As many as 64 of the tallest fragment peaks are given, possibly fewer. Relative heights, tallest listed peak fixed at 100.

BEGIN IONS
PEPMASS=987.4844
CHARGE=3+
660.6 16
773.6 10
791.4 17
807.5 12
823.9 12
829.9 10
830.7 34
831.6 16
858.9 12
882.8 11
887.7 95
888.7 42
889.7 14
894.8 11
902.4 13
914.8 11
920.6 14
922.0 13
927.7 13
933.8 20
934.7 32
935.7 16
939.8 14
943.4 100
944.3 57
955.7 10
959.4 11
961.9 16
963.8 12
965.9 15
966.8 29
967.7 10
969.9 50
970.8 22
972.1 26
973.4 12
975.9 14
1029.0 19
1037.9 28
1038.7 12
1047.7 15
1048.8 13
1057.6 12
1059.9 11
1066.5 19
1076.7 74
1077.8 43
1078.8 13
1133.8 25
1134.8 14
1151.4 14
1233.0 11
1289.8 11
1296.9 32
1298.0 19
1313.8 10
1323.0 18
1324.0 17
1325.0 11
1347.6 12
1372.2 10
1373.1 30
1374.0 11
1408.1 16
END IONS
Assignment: GVLDGKYDDLPEQSFYM[+15.9949]VGGIDEVVAK
Confidence in the match: firm, 99%
Other contenders: none in contention
Mods: oxidation on M17 | Error: +5.2 ppm | Bonds covered: 10 of 26 | Neutral mass: 2959.431 Da | Order not fixed by the main ion series: G1-L10, E12-F15, M17-V18, D22-V24, V25-A26
Peak annotations:
  943.4 y17 2+
  887.7 y9
  1076.7 b10
  1077.8 b10 M+1
  888.7 y9 M+1
  830.7 y8
  1296.9 y12
  1037.9 b18 2+
  1133.8 y11
  1298.0 y12 M+1
  1323.0 b24 2+
  1408.1 b26 2+
  660.6 y6
  831.6 y8 M+1
  1151.4 b21 2+
  1134.8 y11 M+1
  914.8 b16 2+
  894.8 y16 2+
  773.6 y7

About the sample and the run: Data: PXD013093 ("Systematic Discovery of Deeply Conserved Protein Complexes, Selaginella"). Sample organism: Selaginella moellendorffii. Conditions of this sample: run type: fraction series; material: green tissue; extract: native protein extract, size exclusion chromatography; fraction: SEC fraction 05. Proteolysis: trypsin. Source instrument: Orbitrap Fusion Lumos. Fragment masses are of low resolution, good to about 0.5 m/z.